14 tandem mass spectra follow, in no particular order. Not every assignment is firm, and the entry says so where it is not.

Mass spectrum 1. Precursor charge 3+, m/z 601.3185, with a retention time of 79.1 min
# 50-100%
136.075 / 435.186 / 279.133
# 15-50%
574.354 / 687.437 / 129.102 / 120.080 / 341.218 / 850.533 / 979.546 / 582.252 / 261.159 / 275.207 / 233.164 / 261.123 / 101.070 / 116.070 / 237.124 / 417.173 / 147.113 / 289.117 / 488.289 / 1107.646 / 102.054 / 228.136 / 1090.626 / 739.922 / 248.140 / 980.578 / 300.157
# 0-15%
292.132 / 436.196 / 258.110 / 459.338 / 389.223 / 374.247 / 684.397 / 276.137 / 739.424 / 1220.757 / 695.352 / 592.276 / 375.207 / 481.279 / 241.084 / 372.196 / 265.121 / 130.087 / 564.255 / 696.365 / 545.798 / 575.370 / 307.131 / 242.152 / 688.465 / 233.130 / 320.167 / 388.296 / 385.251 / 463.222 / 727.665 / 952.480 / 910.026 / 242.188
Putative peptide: (+42.01)-TYQFLQEYLDAIKK 99%
Ions assigned: 136.075 = immonium Y | 435.186 = b3 | 279.133 = a2 | 574.354 = y5 | 687.437 = y6 | 129.102 = y1-H2O | 120.080 = immonium F | 979.546 = y8 | 582.252 = b4 | 261.159 = int(FL) | 275.207 = y2 | 233.164 = int(FL-CO) | 101.070 = immonium Q | 116.070 = a1 | 417.173 = b3-H2O | 147.113 = y1 | 289.117 = b2-H2O | 102.054 = immonium E | 300.157 = int(LDA) | 258.110 = int(QE) | 481.279 = y8-H2O^2 | 130.087 = y1-NH3 | 564.255 = b4-H2O | 545.798 = y9-NH3^2 | 307.131 = b2 | 388.296 = y3 | 242.188 = int(IK)

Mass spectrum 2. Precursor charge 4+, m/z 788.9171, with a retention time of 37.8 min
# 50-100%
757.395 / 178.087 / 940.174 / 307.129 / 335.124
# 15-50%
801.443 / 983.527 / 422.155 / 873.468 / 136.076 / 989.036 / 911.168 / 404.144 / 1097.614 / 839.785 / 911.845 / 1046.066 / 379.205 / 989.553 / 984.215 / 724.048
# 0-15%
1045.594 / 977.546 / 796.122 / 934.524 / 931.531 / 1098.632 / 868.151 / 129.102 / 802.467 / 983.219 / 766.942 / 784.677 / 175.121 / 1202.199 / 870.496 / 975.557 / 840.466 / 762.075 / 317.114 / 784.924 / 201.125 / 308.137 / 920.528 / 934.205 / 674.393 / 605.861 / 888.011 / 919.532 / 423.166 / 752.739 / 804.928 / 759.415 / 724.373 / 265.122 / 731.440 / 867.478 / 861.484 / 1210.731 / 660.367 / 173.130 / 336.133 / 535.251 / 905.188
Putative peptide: (+42.01)-YESLTDPSKLDSGKELHINLIPNKQDR 90%
Ions assigned: 757.395 = y6 | 178.087 = a1 | 940.174 = y25^3 | 307.129 = a2 | 335.124 = b2 | 801.443 = y21^3 | 422.155 = b3 | 873.468 = y23^3 | 136.076 = immonium Y | 989.036 = y17^2 | 911.168 = y24^3 | 404.144 = b3-H2O | 1097.614 = y9 | 839.785 = y22^3 | 379.205 = y6^2 | 1045.594 = y18^2 | 931.531 = y16^2 | 175.121 = y1 | 870.496 = y7 | 317.114 = b2-H2O | 201.125 = int(SL) | 674.393 = y11^2 | 605.861 = y10^2 | 888.011 = y15^2 | 173.130 = int(SL-CO) | 535.251 = b4

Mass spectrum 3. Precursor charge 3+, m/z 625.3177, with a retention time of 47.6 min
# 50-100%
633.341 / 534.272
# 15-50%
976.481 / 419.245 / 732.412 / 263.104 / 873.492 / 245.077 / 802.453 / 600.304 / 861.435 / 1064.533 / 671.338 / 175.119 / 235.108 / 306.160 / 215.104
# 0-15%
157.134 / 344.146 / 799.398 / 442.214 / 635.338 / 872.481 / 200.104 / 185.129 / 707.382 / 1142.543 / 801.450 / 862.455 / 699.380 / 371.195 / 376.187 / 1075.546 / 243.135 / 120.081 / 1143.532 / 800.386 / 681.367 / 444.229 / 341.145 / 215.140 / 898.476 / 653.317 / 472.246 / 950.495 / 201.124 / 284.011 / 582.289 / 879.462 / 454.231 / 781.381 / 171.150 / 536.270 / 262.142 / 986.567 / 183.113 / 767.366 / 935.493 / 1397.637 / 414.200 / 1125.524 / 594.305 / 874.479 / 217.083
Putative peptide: LQ(+0.98)QTQAQVDEVVDIMR 98%
Ions assigned: 633.341 = y5 | 534.272 = y4 | 976.481 = y8 | 419.245 = y3 | 732.412 = y6 | 245.077 = int(DE) | 600.304 = b5 | 671.338 = b6 | 175.119 = y1 | 306.160 = y2 | 215.104 = int(VD) | 344.146 = int(VDE) | 799.398 = b7 | 200.104 = int(QA) | 1142.543 = b10 | 371.195 = b3 | 1075.546 = y9 | 243.135 = b2 | 215.140 = a2 | 898.476 = b8 | 653.317 = b6-H2O | 472.246 = b4 | 582.289 = b5-H2O | 454.231 = b4-H2O | 781.381 = b7-H2O | 414.200 = int(AQVD) | 1125.524 = b10-NH3 | 217.083 = int(DE-CO)

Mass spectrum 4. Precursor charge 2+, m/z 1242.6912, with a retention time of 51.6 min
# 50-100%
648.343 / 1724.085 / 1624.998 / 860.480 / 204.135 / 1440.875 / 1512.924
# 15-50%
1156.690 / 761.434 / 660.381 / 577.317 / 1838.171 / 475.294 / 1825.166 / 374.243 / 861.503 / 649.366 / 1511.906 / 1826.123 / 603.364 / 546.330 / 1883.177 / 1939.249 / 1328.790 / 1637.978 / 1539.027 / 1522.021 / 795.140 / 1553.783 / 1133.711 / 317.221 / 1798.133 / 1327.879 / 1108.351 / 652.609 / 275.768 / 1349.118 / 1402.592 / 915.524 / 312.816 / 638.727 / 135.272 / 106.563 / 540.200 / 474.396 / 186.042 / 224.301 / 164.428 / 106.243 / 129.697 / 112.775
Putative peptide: GRSYLAPGLLQGQVAIVTGGATGIGK 90%
Ions assigned: 648.343 = b6 | 860.480 = y10 | 204.135 = y2 | 761.434 = y9 | 660.381 = y8 | 577.317 = b5 | 475.294 = y5 | 374.243 = y4 | 861.503 = y19-H2O^2 | 546.330 = y6 | 1328.790 = y15 | 317.221 = y3 | 915.524 = b9

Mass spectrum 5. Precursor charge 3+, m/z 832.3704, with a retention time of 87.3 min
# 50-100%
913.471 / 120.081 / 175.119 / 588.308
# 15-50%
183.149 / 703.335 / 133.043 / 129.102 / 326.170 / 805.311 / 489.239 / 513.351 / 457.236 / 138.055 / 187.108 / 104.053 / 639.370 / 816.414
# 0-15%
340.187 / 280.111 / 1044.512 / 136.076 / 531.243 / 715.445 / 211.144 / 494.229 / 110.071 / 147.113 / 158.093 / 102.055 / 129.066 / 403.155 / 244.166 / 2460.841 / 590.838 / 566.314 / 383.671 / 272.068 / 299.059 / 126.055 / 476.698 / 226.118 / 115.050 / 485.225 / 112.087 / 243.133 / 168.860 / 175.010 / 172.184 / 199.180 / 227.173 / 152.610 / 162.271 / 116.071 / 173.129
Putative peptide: TN(+0.98)TNVNC(+57.02)PIEC(+57.02)FMPLDVQADR 60%; alternatively TNTN(+0.98)VNC(+57.02)PIEC(+57.02)FMPLDVQADR 30%
Localization is not certain.
Ions assigned, taking the likeliest candidate: 913.471 = y8 | 120.081 = immonium F | 175.119 = y1 | 588.308 = y5 | 183.149 = int(PI-CO) | 703.335 = y6 | 133.043 = immonium C(cam) | 326.170 = int(PLD) | 805.311 = b7 | 489.239 = y4 | 457.236 = y8^2 | 104.053 = immonium M | 816.414 = y7 | 340.187 = int(PIE) | 1044.512 = y9 | 531.243 = b5 | 211.144 = int(PI) | 158.093 = y1-NH3 | 102.055 = immonium E | 112.087 = immonium R-NH3 | 243.133 = int(IE)

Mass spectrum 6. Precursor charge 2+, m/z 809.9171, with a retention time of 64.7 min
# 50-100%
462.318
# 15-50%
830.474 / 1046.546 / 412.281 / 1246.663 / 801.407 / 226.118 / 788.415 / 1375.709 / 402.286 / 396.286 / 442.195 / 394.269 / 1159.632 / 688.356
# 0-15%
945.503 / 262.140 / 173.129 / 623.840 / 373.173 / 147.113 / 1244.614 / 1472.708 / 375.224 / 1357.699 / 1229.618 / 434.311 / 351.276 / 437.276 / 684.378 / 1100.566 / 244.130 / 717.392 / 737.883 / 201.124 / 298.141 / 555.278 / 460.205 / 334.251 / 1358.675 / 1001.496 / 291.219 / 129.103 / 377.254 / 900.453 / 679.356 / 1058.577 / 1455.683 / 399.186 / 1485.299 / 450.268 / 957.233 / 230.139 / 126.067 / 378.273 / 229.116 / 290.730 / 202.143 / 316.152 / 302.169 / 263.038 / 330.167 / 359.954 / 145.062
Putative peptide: (+43.01)-TVESITDIRADIDK 99%
Ions assigned: 830.474 = y7 | 1046.546 = y9 | 1246.663 = y11 | 801.407 = p-NH3^2 | 226.118 = b2-H2O | 1375.709 = y12 | 442.195 = b4-H2O | 1159.632 = y10 | 688.356 = y12^2 | 945.503 = y8 | 262.140 = y2 | 173.129 = int(SI-CO) | 623.840 = y11^2 | 373.173 = b3 | 147.113 = y1 | 1244.614 = b11 | 1472.708 = b13 | 375.224 = y3 | 1357.699 = b12 | 244.130 = b2 | 717.392 = y6 | 737.883 = y13^2 | 201.124 = int(SI) | 298.141 = int(VES-H2O) | 555.278 = b5-H2O | 460.205 = b4 | 1358.675 = y12-NH3 | 129.103 = y1-H2O | 679.356 = b12^2 | 1455.683 = b13-NH3 | 316.152 = int(VES) | 302.169 = int(SIT) | 330.167 = int(ESI) | 145.062 = b1

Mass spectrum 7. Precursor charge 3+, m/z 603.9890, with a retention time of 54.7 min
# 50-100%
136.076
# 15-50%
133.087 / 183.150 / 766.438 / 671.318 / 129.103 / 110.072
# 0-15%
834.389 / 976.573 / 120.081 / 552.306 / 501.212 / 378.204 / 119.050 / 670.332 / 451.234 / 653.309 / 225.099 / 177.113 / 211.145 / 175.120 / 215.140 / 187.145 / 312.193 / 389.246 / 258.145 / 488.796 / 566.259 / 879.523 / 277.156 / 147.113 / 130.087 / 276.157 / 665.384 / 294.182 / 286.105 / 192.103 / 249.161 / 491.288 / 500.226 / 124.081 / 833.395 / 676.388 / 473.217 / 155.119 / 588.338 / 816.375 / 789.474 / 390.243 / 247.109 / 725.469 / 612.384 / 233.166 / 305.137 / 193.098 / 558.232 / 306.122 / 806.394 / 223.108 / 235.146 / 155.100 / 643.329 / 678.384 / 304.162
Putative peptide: HSQ(+0.98)FLGYPITLYLEK 50%; alternatively HSQ(+0.98)FIGYPITLYLEK 50%
These differ only by I and L, which have the same mass.
Ions assigned, taking the likeliest candidate: 136.076 = immonium Y | 183.150 = int(PI-CO) | 766.438 = y6 | 671.318 = b6 | 129.103 = y1-H2O | 110.072 = immonium H | 834.389 = b7 | 976.573 = y8 | 120.081 = immonium F | 552.306 = y4 | 501.212 = b4 | 378.204 = int(TLY) | 653.309 = b6-H2O | 225.099 = b2 | 211.145 = int(PI) | 215.140 = int(IT) | 187.145 = int(IT-CO) | 312.193 = int(PIT) | 389.246 = y3 | 258.145 = y2-H2O | 488.796 = y8^2 | 879.523 = y7 | 277.156 = int(LY) | 147.113 = y1 | 130.087 = y1-NH3 | 276.157 = y2 | 665.384 = y5 | 294.182 = int(PIT-H2O) | 249.161 = int(LY-CO) | 491.288 = int(ITLY) | 473.217 = a4 | 588.338 = int(PITLY) | 816.375 = b7-H2O | 390.243 = int(LYL)

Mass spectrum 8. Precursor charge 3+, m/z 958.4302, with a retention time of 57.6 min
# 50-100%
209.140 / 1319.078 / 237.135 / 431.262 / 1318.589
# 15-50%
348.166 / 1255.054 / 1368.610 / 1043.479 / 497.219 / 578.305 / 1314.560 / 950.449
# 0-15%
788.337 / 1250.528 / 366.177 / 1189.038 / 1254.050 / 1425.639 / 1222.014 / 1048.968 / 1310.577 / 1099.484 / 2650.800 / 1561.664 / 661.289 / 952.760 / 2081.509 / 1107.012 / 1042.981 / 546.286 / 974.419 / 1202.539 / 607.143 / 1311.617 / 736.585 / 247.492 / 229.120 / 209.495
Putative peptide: HVEMYQWVETEESREYTEDGQVK at M+1 90%
Ions assigned: 209.140 = a2 | 237.135 = b2 | 431.262 = y4 | 1318.589 = y21^2 | 348.166 = b3-H2O | 1043.479 = y17^2 iso1 | 497.219 = b4 | 788.337 = b6 | 366.177 = b3 | 1254.050 = y20^2 | 1048.968 = b16^2 | 1099.484 = b17^2 | 1561.664 = b12 | 1107.012 = y18^2 | 1042.981 = y17^2 | 546.286 = y5 | 974.419 = b7 | 1202.539 = b9 | 1311.617 = y11 | 229.120 = int(VE)

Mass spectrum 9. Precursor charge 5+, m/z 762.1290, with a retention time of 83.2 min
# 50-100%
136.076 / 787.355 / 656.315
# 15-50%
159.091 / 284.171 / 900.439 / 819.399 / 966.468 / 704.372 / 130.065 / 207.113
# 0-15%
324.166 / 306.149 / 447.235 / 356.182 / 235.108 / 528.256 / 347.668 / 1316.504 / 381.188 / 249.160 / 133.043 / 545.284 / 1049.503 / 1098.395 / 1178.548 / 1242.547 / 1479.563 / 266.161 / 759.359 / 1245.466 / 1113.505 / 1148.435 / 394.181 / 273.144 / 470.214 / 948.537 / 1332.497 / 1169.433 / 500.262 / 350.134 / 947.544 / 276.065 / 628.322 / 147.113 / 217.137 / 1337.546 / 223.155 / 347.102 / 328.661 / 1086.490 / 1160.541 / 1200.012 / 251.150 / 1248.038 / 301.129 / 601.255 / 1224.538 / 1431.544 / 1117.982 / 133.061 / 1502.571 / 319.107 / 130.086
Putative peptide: SVHGFQMLYADC(+57.02)YMNREEFWEM(+15.99)FDGSLYHK 99%
Ions assigned: 136.076 = immonium Y | 787.355 = b7 | 656.315 = b6 | 159.091 = immonium W | 284.171 = y2 | 900.439 = b8 | 819.399 = y7 | 966.468 = y8 | 704.372 = y6 | 207.113 = int(YA-CO) | 324.166 = b3 | 447.235 = y3 | 235.108 = int(YA) | 528.256 = b5 | 381.188 = b4 | 133.043 = immonium C(cam) | 1049.503 = y9-CH4SO | 1178.548 = y10-CH4SO | 1242.547 = y10 | 266.161 = y2-H2O | 759.359 = a7 | 1113.505 = y9 | 394.181 = b7^2 | 470.214 = int(HGFQ) | 500.262 = a5 | 350.134 = int(YAD) | 276.065 = int(DC(+57.02)) | 628.322 = a6 | 147.113 = y1 | 347.102 = int(ADC(+57.02)) | 328.661 = b6^2 | 301.129 = int(YH) | 1224.538 = y10-H2O | 1117.982 = y17^2 | 130.086 = y1-NH3

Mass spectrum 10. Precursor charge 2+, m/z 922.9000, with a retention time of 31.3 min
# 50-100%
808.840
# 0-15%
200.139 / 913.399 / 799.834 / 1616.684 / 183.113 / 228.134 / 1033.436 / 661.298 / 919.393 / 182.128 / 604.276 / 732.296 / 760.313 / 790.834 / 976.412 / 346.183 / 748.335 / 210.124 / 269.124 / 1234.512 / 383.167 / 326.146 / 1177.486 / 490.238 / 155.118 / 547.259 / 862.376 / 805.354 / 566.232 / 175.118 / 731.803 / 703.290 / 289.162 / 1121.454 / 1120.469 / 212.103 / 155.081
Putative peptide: QVPGGGGGGGSGGGGGSGGGGSGGGR at M+1 90%
Ions assigned: 808.840 = y24^2 | 200.139 = a2 | 913.399 = p-H2O^2 | 799.834 = y24-H2O^2 | 1616.684 = y24 | 228.134 = b2 | 1033.436 = y15 | 661.298 = y9 | 919.393 = y13 | 604.276 = y8 | 760.313 = y23^2 | 976.412 = y14 | 346.183 = y4 | 748.335 = y10 | 210.124 = b2-H2O | 269.124 = int(PGGG) | 1234.512 = y18 | 383.167 = int(PGGGGG) | 326.146 = int(PGGGG) | 1177.486 = y17 | 490.238 = y6 | 547.259 = y7 | 862.376 = y12 | 805.354 = y11 | 175.118 = y1 | 731.803 = y22^2 | 703.290 = y21^2 | 289.162 = y3 | 1120.469 = y16 | 212.103 = int(PGG) | 155.081 = int(PG)

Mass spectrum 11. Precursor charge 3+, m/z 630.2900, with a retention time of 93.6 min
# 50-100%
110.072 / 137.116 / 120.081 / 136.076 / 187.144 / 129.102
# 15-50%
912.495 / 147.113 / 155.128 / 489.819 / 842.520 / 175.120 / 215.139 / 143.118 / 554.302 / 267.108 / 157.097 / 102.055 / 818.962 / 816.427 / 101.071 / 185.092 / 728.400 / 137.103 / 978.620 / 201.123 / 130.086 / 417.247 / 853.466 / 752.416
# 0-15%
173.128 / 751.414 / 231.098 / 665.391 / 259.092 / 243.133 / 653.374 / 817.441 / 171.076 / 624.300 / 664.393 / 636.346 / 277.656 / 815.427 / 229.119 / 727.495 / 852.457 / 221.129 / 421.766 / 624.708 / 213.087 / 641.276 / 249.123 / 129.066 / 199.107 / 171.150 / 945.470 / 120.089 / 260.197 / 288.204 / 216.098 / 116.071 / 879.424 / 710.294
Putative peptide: HEC(+57.02)TLSSQEYVHELR at M+1 55%; alternatively HEC(+57.02)TLSSQ(+0.98)EYVHELR 30%
The extra dalton could be deamidation or an isotope peak.
Ions assigned, taking the likeliest candidate: 110.072 = immonium H | 136.076 = immonium Y | 175.120 = y1 | 554.302 = y4 | 267.108 = b2 | 102.055 = immonium E | 816.427 = y6 | 101.071 = immonium Q | 417.247 = y3 | 653.374 = y5 | 624.300 = y10^2 | 636.346 = y5-NH3 | 277.656 = y4^2 | 641.276 = b5 | 945.470 = y7 | 288.204 = y2 | 710.294 = b6-H2O

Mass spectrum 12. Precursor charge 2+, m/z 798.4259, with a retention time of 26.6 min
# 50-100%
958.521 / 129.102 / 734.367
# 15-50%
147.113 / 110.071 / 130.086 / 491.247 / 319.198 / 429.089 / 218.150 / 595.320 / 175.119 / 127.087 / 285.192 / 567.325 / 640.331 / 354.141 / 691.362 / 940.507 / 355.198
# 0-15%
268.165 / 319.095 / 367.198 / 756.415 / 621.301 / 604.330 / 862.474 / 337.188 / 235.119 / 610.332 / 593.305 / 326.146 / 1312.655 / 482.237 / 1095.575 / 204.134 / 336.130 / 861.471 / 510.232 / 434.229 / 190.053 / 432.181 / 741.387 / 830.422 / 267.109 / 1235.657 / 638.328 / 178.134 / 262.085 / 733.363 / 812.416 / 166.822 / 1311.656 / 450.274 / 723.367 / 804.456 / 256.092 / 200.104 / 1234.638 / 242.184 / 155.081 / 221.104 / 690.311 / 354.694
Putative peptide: (+43.01)-IKSEHPGLSIGDTAK 99%
Ions assigned: 958.521 = y10 | 129.102 = a1 | 147.113 = y1 | 110.071 = immonium H | 130.086 = y1-NH3 | 491.247 = y5 | 319.198 = y3 | 218.150 = y2 | 127.087 = int(PG-CO) | 285.192 = b2 | 354.141 = int(SEH) | 691.362 = y7 | 940.507 = y10-H2O | 355.198 = b3-NH3 | 268.165 = b2-NH3 | 621.301 = b5-NH3 | 604.330 = y6 | 235.119 = int(HP) | 610.332 = a5 | 482.237 = int(KSEH) | 1095.575 = y11 | 336.130 = int(SEH-H2O) | 861.471 = y9 | 434.229 = y4 | 267.109 = int(EH) | 638.328 = b5 | 1311.656 = y13 | 155.081 = int(PG)

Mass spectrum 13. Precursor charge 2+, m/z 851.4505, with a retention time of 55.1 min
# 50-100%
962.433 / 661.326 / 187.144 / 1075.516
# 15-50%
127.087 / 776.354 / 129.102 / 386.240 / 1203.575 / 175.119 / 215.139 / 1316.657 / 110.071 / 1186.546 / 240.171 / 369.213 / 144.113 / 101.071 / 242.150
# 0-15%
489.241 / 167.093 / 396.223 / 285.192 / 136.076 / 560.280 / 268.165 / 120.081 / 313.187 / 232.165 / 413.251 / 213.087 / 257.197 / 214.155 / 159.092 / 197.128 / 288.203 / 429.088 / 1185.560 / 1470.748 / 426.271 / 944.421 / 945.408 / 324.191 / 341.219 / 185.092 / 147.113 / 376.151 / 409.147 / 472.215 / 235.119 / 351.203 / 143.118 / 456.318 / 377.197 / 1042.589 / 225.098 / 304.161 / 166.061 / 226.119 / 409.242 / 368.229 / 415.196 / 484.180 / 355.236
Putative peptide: (+43.01)-TIKLQIWDTAGQER 55%; alternatively TIK(+43.01)LQIWDTAGQER 40%
Localization is not certain.
Ions assigned, taking the likeliest candidate: 962.433 = y8 | 661.326 = y6 | 1075.516 = y9 | 776.354 = y7 | 386.240 = b3 | 1203.575 = y10 | 175.119 = y1 | 1316.657 = y11 | 1186.546 = y10-NH3 | 369.213 = b3-NH3 | 101.071 = immonium Q | 242.150 = int(LQ) | 489.241 = y4 | 560.280 = y5 | 214.155 = int(LQ-CO) | 159.092 = immonium W | 1185.560 = y10-H2O | 944.421 = y8-H2O | 945.408 = y8-NH3 | 472.215 = y4-NH3 | 304.161 = y2 | 368.229 = b3-H2O | 415.196 = y3-NH3 | 355.236 = int(LQI)

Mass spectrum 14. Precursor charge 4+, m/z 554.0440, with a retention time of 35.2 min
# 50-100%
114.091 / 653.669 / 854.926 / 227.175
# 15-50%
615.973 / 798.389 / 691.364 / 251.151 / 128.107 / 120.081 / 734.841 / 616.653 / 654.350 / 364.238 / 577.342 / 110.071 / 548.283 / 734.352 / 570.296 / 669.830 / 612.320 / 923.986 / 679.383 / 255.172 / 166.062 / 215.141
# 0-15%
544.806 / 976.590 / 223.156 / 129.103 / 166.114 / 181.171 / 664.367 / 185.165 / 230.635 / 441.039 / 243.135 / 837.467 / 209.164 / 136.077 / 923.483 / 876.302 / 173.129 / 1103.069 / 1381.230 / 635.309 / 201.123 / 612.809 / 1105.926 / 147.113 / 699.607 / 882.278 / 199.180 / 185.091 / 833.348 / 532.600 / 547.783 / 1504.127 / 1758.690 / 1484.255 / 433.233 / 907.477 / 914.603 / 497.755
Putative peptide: (+42.01)-VILHLKEDQTEYLEERR 99%
Ions assigned: 114.091 = a1 | 653.669 = y15^3 | 854.926 = y13^2 | 227.175 = a2 | 615.973 = y14^3 | 798.389 = y12^2 | 691.364 = y16^3 | 251.151 = int(LH) | 364.238 = int(ILH) | 110.071 = immonium H | 548.283 = y8^2 | 734.352 = y11^2 | 570.296 = y13^3 | 669.830 = y10^2 | 612.320 = y9^2 | 255.172 = b2 | 215.141 = int(LE-CO) | 223.156 = int(LH-CO) | 166.114 = y2^2 | 230.635 = y3^2 | 243.135 = int(LE) | 136.077 = immonium Y | 532.600 = y12^3 | 433.233 = y6^2 | 497.755 = y7^2

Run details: Species sampled: Homo sapiens. The proteins underwent trypsin digestion. How were the ions fragmented? By HCD.